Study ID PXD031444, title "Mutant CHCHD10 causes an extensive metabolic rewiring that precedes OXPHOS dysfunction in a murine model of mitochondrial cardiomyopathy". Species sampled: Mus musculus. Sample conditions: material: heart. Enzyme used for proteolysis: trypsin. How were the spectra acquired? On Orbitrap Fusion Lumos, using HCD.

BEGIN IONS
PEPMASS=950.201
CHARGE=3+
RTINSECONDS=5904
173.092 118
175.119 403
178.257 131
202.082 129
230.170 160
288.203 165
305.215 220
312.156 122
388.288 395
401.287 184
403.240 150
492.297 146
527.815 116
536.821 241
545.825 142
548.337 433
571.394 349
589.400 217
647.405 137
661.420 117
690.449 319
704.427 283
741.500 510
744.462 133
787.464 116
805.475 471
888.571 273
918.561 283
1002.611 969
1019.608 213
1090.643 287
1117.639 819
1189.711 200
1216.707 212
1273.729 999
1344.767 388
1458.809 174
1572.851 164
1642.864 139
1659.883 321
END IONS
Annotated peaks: 175.12 y1 | 288.20 y2 | 401.29 y3 | 571.39 y5 | 741.50 y7 | 888.57 y8 | 1002.61 y9 | 1117.64 y10 | 1216.71 y11 | 1273.73 y12 | 1344.77 y13 | 1458.81 y14 | 1572.85 y15 | 1659.88 y16 | 690.45 b4 | 805.48 b5 | 403.24 b5^2+ | 918.56 b6 | 1019.61 b7 | 1090.64 b8 | 545.83 b8^2+ | 1189.71 b9 | 1642.86 y16-NH3 | 787.46 b5-H2O | 536.82 b8-H2O^2+ | 173.09 internal-TA | 202.08 internal-SN | 548.34 internal-K[TMTpro]D | 589.40 internal-GVK[TMTpro] | 647.41 internal-VK[TMTpro]D | 661.42 internal-K[TMTpro]DL | 704.43 internal-GVK[TMTpro]D | 305.22 intact tag
Top hit: TGVK[TMTpro]DLTAVSNNAGVDNFGLGLLLR
Probability correct: 0.99
Modified residues: a TMTpro tag on K4
Monoisotopic mass: 2847.5779 Da
Share of listed intensity explained: 89%
Bonds covered: 19 of 24
From protein: Succinyl-CoA:3-ketoacid coenzyme A transferase 1, mitochondrial (Oxct1, Q9D0K2)
Taxon: Mus musculus
Precursor neutral mass: 2847.581 Da
Order taken from the database: T1-K4, G19-L20, G21-L22